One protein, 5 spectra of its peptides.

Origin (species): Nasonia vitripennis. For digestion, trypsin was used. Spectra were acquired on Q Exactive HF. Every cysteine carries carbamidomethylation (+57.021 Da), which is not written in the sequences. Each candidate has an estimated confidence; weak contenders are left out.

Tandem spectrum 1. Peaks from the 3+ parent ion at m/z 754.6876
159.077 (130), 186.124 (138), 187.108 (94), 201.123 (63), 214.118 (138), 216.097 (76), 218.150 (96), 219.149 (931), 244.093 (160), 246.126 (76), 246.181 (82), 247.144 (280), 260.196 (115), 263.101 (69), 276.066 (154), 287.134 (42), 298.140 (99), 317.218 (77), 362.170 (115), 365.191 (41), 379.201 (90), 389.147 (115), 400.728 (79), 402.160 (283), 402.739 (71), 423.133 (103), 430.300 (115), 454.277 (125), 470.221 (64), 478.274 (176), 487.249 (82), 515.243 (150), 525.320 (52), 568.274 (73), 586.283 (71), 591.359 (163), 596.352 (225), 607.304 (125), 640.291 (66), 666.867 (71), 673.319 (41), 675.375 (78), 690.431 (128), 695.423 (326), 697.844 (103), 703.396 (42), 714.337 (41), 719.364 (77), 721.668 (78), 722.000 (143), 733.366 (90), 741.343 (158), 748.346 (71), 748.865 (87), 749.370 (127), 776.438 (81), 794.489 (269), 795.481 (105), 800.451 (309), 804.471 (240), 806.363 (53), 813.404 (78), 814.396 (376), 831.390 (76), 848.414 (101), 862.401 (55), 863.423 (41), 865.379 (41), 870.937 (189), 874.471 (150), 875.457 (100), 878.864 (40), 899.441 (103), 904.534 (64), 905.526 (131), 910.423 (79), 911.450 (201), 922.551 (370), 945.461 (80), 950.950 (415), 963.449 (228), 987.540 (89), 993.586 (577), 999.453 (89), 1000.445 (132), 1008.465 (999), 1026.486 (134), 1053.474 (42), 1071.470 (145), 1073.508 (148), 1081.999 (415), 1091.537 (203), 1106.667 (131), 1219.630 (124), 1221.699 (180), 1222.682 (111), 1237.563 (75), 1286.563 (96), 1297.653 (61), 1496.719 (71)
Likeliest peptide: VFDCIMNYKKDECEGLLK
P(correct): 0.90
Ions assigned:
y2: 260.20
y4: 430.30
y6: 719.36
y7: 848.41
y8: 963.45
y9: 1091.54
y10: 1219.63
y12: 1496.72
y12++: 748.87
y13++: 814.40
y14++: 870.94
y15++: 950.95
y16++: 1008.47
y17++: 1082.00
y17+++: 721.67
b2: 247.14
b3: 362.17
y7-NH3: 831.39
y16-H2O++: 999.45
a2: 219.15
int DCI: 389.15
int FDC: 423.13
y17+++ isotope: 722.00
y12++ isotope: 749.37
Apparently also in the isolation window: SAQDLAQVVAAHVAK (2+), giving b2 159.08, y2 218.15, b3 287.13, y3 317.22, b4 402.16, y4 454.28, b5 515.24, b6 586.28, y6 596.35, y7 695.42, b7 714.34, y8 794.49, b8 813.40, y9 922.55, y10 993.59, y11 1106.67, y12 1221.70

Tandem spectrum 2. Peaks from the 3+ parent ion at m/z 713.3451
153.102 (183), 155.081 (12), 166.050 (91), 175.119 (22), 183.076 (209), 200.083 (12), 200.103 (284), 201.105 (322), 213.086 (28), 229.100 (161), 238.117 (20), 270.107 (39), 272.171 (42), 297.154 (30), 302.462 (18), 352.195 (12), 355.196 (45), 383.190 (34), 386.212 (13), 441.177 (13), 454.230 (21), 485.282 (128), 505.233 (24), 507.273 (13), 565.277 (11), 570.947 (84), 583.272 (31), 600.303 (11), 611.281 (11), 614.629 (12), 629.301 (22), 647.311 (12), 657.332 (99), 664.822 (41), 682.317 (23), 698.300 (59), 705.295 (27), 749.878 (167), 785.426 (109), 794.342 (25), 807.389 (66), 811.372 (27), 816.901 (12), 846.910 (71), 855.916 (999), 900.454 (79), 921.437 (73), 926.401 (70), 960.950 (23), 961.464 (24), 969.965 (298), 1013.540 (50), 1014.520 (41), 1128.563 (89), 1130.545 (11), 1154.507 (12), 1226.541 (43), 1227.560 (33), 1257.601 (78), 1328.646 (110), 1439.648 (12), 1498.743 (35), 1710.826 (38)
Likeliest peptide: AQPMPDGLAEDIDKGDVNPR
P(correct): 0.99
Ions assigned:
y1: 175.12
y2: 272.17
y3: 386.21
y4: 485.28
y5: 600.30
y6: 657.33
y7: 785.43
y8: 900.45
y9: 1013.54
y9++: 507.27
y10: 1128.56
y11: 1257.60
y11++: 629.30
y12: 1328.65
y12++: 664.82
y14: 1498.74
y14++: 749.88
y15++: 807.39
y16: 1710.83
y16++: 855.92
y17++: 921.44
y17+++: 614.63
y18++: 969.97
b2: 200.10
b3: 297.15
y16-H2O++: 846.91
y18-H2O++: 960.95
y18-NH3++: 961.46
b2-NH3: 183.08
int PM-CO: 201.11
int PD: 213.09
int PM: 229.10
int PDG: 270.11
int PDGL: 383.19
int PMPD: 441.18
int PDGLA: 454.23
int PDGLAE: 583.27
int PMPDGL: 611.28

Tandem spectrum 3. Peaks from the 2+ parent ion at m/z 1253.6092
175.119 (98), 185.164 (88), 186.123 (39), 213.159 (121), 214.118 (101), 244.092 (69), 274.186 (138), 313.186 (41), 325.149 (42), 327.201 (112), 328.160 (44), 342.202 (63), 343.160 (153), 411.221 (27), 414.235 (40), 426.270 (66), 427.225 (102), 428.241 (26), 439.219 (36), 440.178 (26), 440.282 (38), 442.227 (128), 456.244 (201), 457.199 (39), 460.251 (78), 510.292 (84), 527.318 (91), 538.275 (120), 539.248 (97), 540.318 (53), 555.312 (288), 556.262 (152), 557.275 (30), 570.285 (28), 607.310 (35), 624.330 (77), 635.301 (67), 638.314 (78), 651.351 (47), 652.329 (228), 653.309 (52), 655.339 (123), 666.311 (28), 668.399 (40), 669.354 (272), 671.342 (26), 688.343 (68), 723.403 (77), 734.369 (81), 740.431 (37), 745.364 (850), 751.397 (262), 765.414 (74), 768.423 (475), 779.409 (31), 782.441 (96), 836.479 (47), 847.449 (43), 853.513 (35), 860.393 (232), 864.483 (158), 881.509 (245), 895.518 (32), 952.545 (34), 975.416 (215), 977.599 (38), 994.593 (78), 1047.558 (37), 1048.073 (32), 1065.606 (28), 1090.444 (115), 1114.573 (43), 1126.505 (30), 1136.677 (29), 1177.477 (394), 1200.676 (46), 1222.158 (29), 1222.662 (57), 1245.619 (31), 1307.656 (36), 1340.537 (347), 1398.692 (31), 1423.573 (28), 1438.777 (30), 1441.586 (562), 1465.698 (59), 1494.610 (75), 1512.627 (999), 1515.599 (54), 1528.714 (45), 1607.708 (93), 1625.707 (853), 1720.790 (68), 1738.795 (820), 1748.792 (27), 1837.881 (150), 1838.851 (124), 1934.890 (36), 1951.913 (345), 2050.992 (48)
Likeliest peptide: IVENVNVIIATYSDDDGPMGEVR
P(correct): 0.99
Ions assigned:
y1: 175.12
y2: 274.19
y4: 460.25
y6: 688.34
y7: 745.36
y8: 860.39
y9: 975.42
y10: 1090.44
y11: 1177.48
y12: 1340.54
y13: 1441.59
y14: 1512.63
y15: 1625.71
y16: 1738.80
y18: 1951.91
b2: 213.16
b3: 342.20
b4: 456.24
b5: 555.31
b6: 669.35
b7: 768.42
b8: 881.51
b9: 994.59
y13-H2O: 1423.57
y14-H2O: 1494.61
y15-H2O: 1607.71
y16-H2O: 1720.79
y18-NH3: 1934.89
b4-NH3: 439.22
b6-NH3: 652.33
b7-NH3: 751.40
b8-NH3: 864.48
a2: 185.16
a5: 527.32
a7: 740.43
a8: 853.51
int NV-CO: 186.12
int NV: 214.12
int EN: 244.09
int VNV: 313.19
int VEN-H2O: 325.15
int NVI: 327.20
int NVN: 328.16
int VEN: 343.16
int VNVI: 426.27
int NVNV: 427.23
int NVII: 440.28
int VENV: 442.23
int ENVN: 457.20

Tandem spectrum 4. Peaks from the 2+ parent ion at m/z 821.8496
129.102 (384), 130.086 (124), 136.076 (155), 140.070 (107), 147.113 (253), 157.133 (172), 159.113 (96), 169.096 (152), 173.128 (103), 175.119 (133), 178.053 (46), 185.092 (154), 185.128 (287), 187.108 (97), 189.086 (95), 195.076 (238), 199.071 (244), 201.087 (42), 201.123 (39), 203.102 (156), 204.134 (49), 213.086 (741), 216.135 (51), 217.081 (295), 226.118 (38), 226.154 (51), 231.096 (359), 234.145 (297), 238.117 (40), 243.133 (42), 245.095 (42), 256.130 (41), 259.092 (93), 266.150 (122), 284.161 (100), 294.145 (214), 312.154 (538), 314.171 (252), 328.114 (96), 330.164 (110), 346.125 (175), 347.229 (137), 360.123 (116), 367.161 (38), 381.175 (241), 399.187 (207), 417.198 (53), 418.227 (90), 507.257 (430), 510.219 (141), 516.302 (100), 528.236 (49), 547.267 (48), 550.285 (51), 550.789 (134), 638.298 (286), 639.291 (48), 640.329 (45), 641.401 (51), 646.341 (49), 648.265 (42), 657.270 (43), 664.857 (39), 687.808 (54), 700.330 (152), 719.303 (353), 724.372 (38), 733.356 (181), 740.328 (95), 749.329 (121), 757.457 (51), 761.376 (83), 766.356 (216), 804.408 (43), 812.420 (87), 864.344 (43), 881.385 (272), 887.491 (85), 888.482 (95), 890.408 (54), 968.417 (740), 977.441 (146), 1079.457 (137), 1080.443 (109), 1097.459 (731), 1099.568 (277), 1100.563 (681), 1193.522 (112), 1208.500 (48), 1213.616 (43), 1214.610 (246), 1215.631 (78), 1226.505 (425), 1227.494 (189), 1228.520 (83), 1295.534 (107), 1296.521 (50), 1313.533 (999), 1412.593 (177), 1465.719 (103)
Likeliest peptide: ETVSEESDQMCLSK
P(correct): 0.99
Ions assigned:
y1: 147.11
y2: 234.15
y3: 347.23
y4: 507.26
y5: 638.30
y6: 766.36
y7: 881.39
y8: 968.42
y9: 1097.46
y10: 1226.51
y11: 1313.53
y11++: 657.27
y12: 1412.59
b2: 231.10
b3: 330.16
b4: 417.20
y1-H2O: 129.10
y1-NH3: 130.09
y2-H2O: 216.14
y6-NH3: 749.33
y9-H2O: 1079.46
y10-H2O: 1208.50
y11-H2O: 1295.53
y11-H2O++: 648.27
b2-H2O: 213.09
b3-H2O: 312.15
b4-H2O: 399.19
a2: 203.10
int VS-CO: 159.11
int VS-H2O: 169.10
int TV-CO: 173.13
int VS: 187.11
int SE-CO: 189.09
int SE-H2O: 199.07
int TV: 201.12
int SE: 217.08
int EE: 259.09
int SEE-H2O: 328.11
int SEE: 346.13

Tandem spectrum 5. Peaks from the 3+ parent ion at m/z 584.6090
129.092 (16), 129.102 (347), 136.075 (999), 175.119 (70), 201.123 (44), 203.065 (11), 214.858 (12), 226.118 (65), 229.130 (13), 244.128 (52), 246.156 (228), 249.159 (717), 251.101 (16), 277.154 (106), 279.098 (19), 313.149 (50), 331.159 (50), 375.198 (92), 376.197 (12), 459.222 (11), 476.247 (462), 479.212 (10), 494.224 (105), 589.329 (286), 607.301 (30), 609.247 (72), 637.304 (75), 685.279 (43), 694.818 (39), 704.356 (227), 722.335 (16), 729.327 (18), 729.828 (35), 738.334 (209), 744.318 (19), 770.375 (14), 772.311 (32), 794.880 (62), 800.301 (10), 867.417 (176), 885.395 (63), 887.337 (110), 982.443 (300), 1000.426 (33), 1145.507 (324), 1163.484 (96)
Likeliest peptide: YLSDKYDYDITEAR
P(correct): 0.99
Ions assigned:
y1: 175.12
y2: 246.16
y3: 375.20
y4: 476.25
y5: 589.33
y6: 704.36
y7: 867.42
y8: 982.44
y9: 1145.51
y10++: 637.30
y11++: 694.82
y12++: 738.33
y13++: 794.88
b2: 277.15
b4: 479.21
b5: 607.30
b6: 770.38
b7: 885.40
b9: 1163.48
y2-NH3: 229.13
y4-NH3: 459.22
y12-H2O++: 729.33
y12-NH3++: 729.83
a2: 249.16
int LS: 201.12
int SD: 203.07
int DK: 244.13
int YD-CO: 251.10
int YD: 279.10
int SDK-H2O: 313.15
int SDK: 331.16
int SDKY: 494.22
immonium Y: 136.08

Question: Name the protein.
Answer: Tr-type G domain-containing protein (A0A7M7G7I0).

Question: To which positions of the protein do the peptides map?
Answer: IVENVNVIIATYSDDDGPMGEVR (185-207), VFDCIMNYKKDECEGLLK (286-303), ETVSEESDQMCLSK (567-580), AQPMPDGLAEDIDKGDVNPR (592-611), YLSDKYDYDITEAR (620-633).

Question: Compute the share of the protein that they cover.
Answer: 89 out of 844 residues (11%).